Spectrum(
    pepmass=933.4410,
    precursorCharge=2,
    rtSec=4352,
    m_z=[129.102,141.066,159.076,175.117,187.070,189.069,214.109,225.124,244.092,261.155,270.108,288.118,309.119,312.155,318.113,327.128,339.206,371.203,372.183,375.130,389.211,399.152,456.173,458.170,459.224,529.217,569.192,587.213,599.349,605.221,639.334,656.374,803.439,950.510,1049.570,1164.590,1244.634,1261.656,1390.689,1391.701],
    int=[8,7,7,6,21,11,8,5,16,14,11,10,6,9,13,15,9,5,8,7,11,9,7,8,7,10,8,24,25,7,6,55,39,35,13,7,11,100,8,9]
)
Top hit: MGEGTEPDVFFGPLQNK
Confidence in the match: 99%
Modifications: none
Calculated mass: 1864.8665 Da
Matched intensity: 86%
Species: Aspergillus brasiliensis
Observed mass: 1864.867 Da
Annotated peaks:
129.102,y1-H2O
141.066,int. GT-H2O
159.076,int. GT
187.070,int. GE
189.069,b2
244.092,int. GEG
261.155,y2
270.108,int. EGT-H2O
288.118,int. EGT
312.155,int. PDV
318.113,b3
371.203,y3-H2O
372.183,y3-NH3
375.130,b4
389.211,y3
458.170,b5-H2O
459.224,int. PDVF
587.213,b6-H2O
599.349,y5
605.221,b6
639.334,y6-NH3
656.374,y6
803.439,y7
950.510,y8
1049.570,y9
1164.590,y10
1244.634,y11-NH3
1261.656,y11
1390.689,y12
1391.701,y12 M+1

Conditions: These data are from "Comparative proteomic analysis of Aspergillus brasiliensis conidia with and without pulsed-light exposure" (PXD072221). organism=Aspergillus brasiliensis CBS 101740. Conditions of this sample: strain: CBS 101740; material: conidia; treatment: pulsed light; dose: 1.24 J/cm2. Enzyme used for proteolysis: trypsin. The peptides were measured on Q Exactive HF.